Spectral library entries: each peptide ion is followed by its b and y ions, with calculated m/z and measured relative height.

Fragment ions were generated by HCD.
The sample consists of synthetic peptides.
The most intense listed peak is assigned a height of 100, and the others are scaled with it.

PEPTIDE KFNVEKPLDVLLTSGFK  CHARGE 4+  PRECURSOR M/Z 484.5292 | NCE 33
147.113 | 26 "y1"
219.621 | 3 "y4++"
270.145 | 9 "y5++"
276.171 | 11 "b2"
294.181 | 15 "y2"
326.687 | 7 "y6++"
351.203 | 28 "y3"
383.229 | 1 "y7++"
390.214 | 6 "b3"
422.240 | 2 "b7++"
438.235 | 56 "y4"
478.782 | 9 "b8++"
489.282 | 14 "b4"
490.277 | 4 "y9++"
536.295 | 64 "b9++"
539.282 | 100 "y5"
585.830 | 59 "b10++"
595.345 | 1 "y11++"
642.372 | 18 "b11++"
652.366 | 62 "y6"
698.914 | 1 "b12++"
746.420 | 7 "b6"
765.451 | 6 "y7"
843.472 | 2 "b7"
956.556 | 3 "b8"
1071.583 | 3 "b9"
1170.652 | 1 "b10"

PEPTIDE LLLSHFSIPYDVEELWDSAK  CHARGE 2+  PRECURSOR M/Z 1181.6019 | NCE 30
147.113 | 10 "y1"
218.150 | 9 "y2"
227.175 | 19 "b2"
305.182 | 25 "y3"
340.259 | 4 "b3"
420.209 | 24 "y4"
427.292 | 2 "b4"
564.350 | 25 "b5"
606.288 | 34 "y5"
711.419 | 46 "b6"
719.372 | 19 "y6"
726.338 | 1 "y12++"
757.898 | 2 "b13++"
798.451 | 43 "b7"
822.419 | 2 "b14++"
848.415 | 13 "y7"
911.535 | 44 "b8"
968.460 | 11 "y16++"
977.457 | 12 "y8"
1011.976 | 2 "y17++"
1076.526 | 17 "y9"
1191.553 | 7 "y10"
1286.678 | 6 "b11"
1354.616 | 5 "y11"
1385.746 | 2 "b12"
1451.669 | 100 "y12"
1564.753 | 9 "y13"
1643.832 | 2 "b14"
1651.785 | 18 "y14"
1798.853 | 6 "y15"

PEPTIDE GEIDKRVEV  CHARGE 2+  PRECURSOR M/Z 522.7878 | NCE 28
118.086 | 7 "y1"
187.071 | 47 "b2"
247.129 | 3 "y2"
300.155 | 9 "b3"
315.700 | 12 "y5++"
346.197 | 2 "y3"
350.193 | 3 "b6++"
373.214 | 12 "y6++"
399.727 | 4 "b7++"
415.182 | 9 "b4"
429.756 | 100 "y7++"
464.248 | 50 "b8++"
494.277 | 15 "y8++"
502.298 | 18 "y4"
543.277 | 1 "b5"
630.393 | 57 "y5"
699.378 | 7 "b6"
745.420 | 76 "y6"
798.447 | 6 "b7"
858.504 | 33 "y7"
927.489 | 3 "b8"

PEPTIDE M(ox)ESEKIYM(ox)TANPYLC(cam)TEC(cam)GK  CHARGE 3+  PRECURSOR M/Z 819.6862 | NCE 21
204.134 | 3 "y2"
277.085 | 8 "b2"
364.165 | 6 "y3"
493.208 | 3 "y4"
522.722 | 11 "b8++"
564.247 | 100 "y9++"
573.246 | 15 "b9++"
594.255 | 7 "y5"
608.765 | 23 "b10++"
621.255 | 31 "b5"
621.268 | 31 "y10++"
656.787 | 10 "y11++"
665.786 | 47 "b11++"
714.313 | 6 "b12++"
734.339 | 5 "b6"
754.286 | 25 "y6"
795.844 | 4 "b13++"
852.386 | 6 "b14++"
867.370 | 21 "y7"
1030.433 | 8 "y8"
1044.438 | 5 "b8"
1047.447 | 3 "b17++"
1090.987 | 5 "y18++"
1127.486 | 76 "y9"
1216.522 | 12 "b10"
1241.529 | 32 "y10"
1312.566 | 4 "y11"
1330.565 | 22 "b11"

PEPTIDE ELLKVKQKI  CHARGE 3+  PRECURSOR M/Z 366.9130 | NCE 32
132.102 | 37 "y1"
243.134 | 6 "b2"
258.679 | 3 "y4++"
260.197 | 40 "y2"
308.213 | 11 "y5++"
372.261 | 100 "y6++"
388.255 | 27 "y3"
428.803 | 77 "y7++"
484.313 | 90 "b4"
484.319 | 90 "b8++"
516.350 | 54 "y4"
583.381 | 2 "b5"
615.419 | 64 "y5"
743.514 | 37 "y6"
839.535 | 4 "b7"
856.598 | 3 "y7"